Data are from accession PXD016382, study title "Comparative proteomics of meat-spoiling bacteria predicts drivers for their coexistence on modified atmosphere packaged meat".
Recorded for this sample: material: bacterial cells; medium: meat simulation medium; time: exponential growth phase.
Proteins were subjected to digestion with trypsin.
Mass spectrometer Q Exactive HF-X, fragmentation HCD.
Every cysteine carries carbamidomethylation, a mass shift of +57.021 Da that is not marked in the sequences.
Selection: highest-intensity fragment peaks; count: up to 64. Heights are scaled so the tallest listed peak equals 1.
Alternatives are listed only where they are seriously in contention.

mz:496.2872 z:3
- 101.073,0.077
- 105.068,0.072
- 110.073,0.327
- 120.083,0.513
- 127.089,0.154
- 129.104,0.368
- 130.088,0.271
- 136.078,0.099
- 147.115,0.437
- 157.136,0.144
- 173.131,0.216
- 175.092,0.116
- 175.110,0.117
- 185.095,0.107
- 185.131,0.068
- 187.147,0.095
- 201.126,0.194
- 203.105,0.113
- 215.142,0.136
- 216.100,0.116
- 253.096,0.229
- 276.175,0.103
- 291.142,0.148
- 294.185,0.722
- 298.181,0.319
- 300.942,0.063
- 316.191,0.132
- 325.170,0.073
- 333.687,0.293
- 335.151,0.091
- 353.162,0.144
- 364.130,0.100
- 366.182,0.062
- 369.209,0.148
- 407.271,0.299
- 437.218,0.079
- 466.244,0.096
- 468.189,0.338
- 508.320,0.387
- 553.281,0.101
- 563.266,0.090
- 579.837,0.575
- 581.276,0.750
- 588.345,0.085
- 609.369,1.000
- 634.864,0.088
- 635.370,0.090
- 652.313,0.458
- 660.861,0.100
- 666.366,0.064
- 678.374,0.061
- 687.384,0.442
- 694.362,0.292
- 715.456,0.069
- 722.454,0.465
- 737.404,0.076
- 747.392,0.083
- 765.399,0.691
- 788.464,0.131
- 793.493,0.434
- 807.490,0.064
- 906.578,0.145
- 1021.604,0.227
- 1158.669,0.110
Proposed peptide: ISQHDIAITTLFK (firm, 99%)
Modified residues: none; Calculated monoisotopic mass: 1485.8191 Da; Precursor mass error: +13.9 ppm; Cleavages seen: 12 of 12; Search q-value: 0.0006; Measured neutral mass: 1485.840 Da; Peptide ends: one end was not made by the enzyme; Residues the ladder does not order: none
Labelled peaks: y5 = 609.369, b5 = 581.276, y2 = 294.185, b7 = 765.399, y10^2+ = 579.837, imm(F) = 120.083, y6 = 722.454, y12^2+ = 687.384, y1 = 147.115, y7 = 793.493, y4 = 508.320, y1-H2O = 129.104, int. SQHD = 468.189, imm(H) = 110.073, int. ITT-H2O = 298.181, y3 = 407.271, b6 = 694.362, y1-NH3 = 130.088, int. HD = 253.096, y9 = 1021.604, a2 = 173.131, b2 = 201.126, b5^2+ = 291.142, y8 = 906.578, int. SQH = 353.162, int. IA-CO = 157.136, int. IT = 215.142, int. ITT = 316.191, int. TT-CO = 175.110, int. SQ = 216.100, int. TT = 203.105, y10 = 1158.669, int. TT-H2O = 185.095, y2-H2O = 276.175, a5 = 553.281, b4 = 466.244, int. IT-CO = 187.147, int. SQH-H2O = 335.151, y11-H2O^2+ isotope = 635.370, b5-H2O = 563.266, y11-H2O^2+ = 634.864, b7-H2O = 747.392, int. HDIA = 437.218, imm(Q) = 101.073, a7 = 737.404, int. IA = 185.131, a6 = 666.366, int. HDI = 366.182, y12-H2O^2+ = 678.374